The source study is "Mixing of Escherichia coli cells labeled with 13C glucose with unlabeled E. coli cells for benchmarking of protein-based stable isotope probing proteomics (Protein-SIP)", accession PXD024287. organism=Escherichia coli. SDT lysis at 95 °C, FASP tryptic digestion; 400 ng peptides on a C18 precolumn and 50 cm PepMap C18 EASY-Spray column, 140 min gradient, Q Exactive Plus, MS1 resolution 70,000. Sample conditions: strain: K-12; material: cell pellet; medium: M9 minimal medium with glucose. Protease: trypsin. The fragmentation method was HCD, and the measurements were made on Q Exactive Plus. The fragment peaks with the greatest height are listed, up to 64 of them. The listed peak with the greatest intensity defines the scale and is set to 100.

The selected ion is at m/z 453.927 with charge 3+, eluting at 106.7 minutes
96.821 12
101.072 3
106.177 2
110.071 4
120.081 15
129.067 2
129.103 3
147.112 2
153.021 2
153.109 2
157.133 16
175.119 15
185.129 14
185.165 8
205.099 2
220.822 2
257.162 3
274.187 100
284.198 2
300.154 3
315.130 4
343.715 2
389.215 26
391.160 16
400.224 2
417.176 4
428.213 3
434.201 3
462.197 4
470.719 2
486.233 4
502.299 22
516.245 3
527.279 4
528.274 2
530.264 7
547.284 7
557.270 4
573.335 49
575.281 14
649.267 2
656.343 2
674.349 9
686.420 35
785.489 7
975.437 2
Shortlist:
1. FGADALVLALDVR [confident]
PTMs: none; Molecular formula: C62H102N16O18; Intensity explained: 84%; Protein match: 1-(5-phosphoribosyl)-5-[(5-phosphoribosylamino)methylideneamino] imidazole-4-carboxamide isomerase (hisA, Q9S5G4); Protein positions: 119-131; Species: Escherichia coli; Residues the ladder does not order: F1-G2, A3-D4
Ions assigned:
274.187 y2
573.335 y5
686.420 y6
389.215 y3
502.299 y4
157.133 AL-CO internal
391.160 b4
120.081 Imm-F
175.119 y1
575.281 b6
185.129 AL internal
674.349 b7
547.284 a6
785.489 y7
315.130 GADA internal
462.197 b5
557.270 b6-H2O
300.154 DAL internal
101.072 GA-CO internal
257.162 y2-NH3
434.201 a5
343.715 y6 2+
205.099 b2
284.198 ALV internal
656.343 b7-H2O
129.067 GA internal